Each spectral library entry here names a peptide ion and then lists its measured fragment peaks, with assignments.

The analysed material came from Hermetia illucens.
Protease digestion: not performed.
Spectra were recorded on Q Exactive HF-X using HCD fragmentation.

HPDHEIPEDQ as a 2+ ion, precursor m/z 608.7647
    110.072=100.0 = H immonium
    488.199=73.9 = y4
    84.081=70.7
    342.129=67.0 = internal PED
    147.076=54.0 = y1
    129.102=52.5
    262.103=52.4 = y2
    729.331=45.8 = b6
    227.102=42.7 = internal PE
    199.108=34.9 = internal PE-CO
    130.050=32.3 = y1-NH3
    84.045=29.3 = E-H2O immonium
    711.319=29.2 = b6-H2O
    332.134=29.0 = b3-H2O
    86.097=28.0 = L/I immonium
    116.071=27.3
    592.274=27.0 = internal PDHEI
    235.120=25.0 = b2
    701.336=23.5 = a6
    616.248=23.4 = b5
    479.190=22.6 = internal PDHE
    598.233=20.1 = b5-H2O
    127.087=20.1
    382.135=18.8 = internal DHE
    563.294=17.4
    136.076=16.8
    138.055=16.3
    564.286=16.0
    129.066=15.9 = y1-H2O
    470.189=15.9 = y4-H2O
    245.077=14.5 = y2-NH3
    101.071=14.3 = Q immonium
    126.055=13.7
    350.146=13.1 = b3
    156.077=12.2
    683.325=11.8
    234.135=11.6
    244.129=10.5
    128.071=10.3
    380.188=10.1
    268.140=10.0
    495.223=9.9 = internal DHEI
    244.093=9.9 = y2-H2O
    133.061=9.9
    102.055=9.5 = E immonium
    308.627=9.1 = b5²⁺
    173.092=8.6
    227.066=8.6
    147.113=8.5
    362.182=8.1
    267.109=8.0 = internal HE
    487.203=8.0 = b4
    365.170=7.7 = b6²⁺
    226.118=7.7
    185.056=7.6
    186.076=7.5
    253.093=7.4 = internal DH
    155.082=7.3
    168.066=7.2
    199.072=7.2
    204.086=7.2
    373.136=7.1 = y3-H2O
    300.166=6.9
    351.170=6.8
Confidence in the match: 0.99